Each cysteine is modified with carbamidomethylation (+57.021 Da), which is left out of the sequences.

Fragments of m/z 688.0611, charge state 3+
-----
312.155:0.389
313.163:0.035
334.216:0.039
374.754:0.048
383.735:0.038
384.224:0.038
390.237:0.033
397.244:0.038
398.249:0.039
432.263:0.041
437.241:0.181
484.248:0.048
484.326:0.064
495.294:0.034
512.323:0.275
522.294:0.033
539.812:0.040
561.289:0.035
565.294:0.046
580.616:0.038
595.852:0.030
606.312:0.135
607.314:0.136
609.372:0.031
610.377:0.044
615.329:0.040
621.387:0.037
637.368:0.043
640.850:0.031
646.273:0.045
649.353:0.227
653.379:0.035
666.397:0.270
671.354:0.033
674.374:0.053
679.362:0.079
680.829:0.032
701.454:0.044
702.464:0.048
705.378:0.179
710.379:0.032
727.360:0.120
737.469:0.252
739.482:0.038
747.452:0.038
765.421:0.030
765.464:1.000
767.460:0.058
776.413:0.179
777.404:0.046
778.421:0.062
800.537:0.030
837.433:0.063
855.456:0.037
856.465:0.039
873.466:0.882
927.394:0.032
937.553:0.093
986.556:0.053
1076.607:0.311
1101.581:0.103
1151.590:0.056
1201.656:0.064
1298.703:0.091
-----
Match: KGVNLPGVPVDLPAVSEKDK
Match probability: 99%
Elemental formula: C92H156N24O29
Precursor mass error: +7.0 ppm
Explained intensity: 71%
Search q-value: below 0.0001
Observed mass: 2061.161 Da
Annotated peaks:
-----
312.155:0.389 (int PVD)
313.163:0.035 (n/a)
334.216:0.039 (n/a)
374.754:0.048 (n/a)
383.735:0.038 (n/a)
384.224:0.038 (int GVNL)
390.237:0.033 (y_3)
397.244:0.038 (n/a)
398.249:0.039 (n/a)
432.263:0.041 (n/a)
437.241:0.181 (y_8^2)
484.248:0.048 (n/a)
484.326:0.064 (a_5)
495.294:0.034 (b_5-17)
512.323:0.275 (b_5)
522.294:0.033 (int PVDLP)
539.812:0.040 (n/a)
561.289:0.035 (n/a)
565.294:0.046 (n/a)
580.616:0.038 (n/a)
595.852:0.030 (n/a)
606.312:0.135 (y_5)
607.314:0.136 (n/a)
609.372:0.031 (b_6)
610.377:0.044 (n/a)
615.329:0.040 (n/a)
621.387:0.037 (n/a)
637.368:0.043 (n/a)
640.850:0.031 (y_12-17^2)
646.273:0.045 (n/a)
649.353:0.227 (y_12^2)
653.379:0.035 (n/a)
666.397:0.270 (b_7)
671.354:0.033 (n/a)
674.374:0.053 (n/a)
679.362:0.079 (n/a)
680.829:0.032 (n/a)
701.454:0.044 (n/a)
702.464:0.048 (n/a)
705.378:0.179 (y_6)
710.379:0.032 (n/a)
727.360:0.120 (n/a)
737.469:0.252 (a_8)
739.482:0.038 (n/a)
747.452:0.038 (b_8-18)
765.421:0.030 (n/a)
765.464:1.000 (b_8)
767.460:0.058 (n/a)
776.413:0.179 (y_7)
777.404:0.046 (n/a)
778.421:0.062 (n/a)
800.537:0.030 (n/a)
837.433:0.063 (n/a)
855.456:0.037 (y_8-18)
856.465:0.039 (y_8-18+i)
873.466:0.882 (y_8)
927.394:0.032 (n/a)
937.553:0.093 (n/a)
986.556:0.053 (y_9)
1076.607:0.311 (b_11)
1101.581:0.103 (y_10)
1151.590:0.056 (n/a)
1201.656:0.064 (n/a)
1298.703:0.091 (n/a)
-----

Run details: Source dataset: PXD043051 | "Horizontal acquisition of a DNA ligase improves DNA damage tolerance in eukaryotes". Organism: Adineta vaga. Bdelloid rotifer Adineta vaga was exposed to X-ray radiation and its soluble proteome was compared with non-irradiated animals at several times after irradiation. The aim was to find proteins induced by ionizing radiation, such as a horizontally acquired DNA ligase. The sample: material: whole animal soluble protein extract. Peptides were produced with trypsin as the protease. Instrument of acquisition: timsTOF Pro.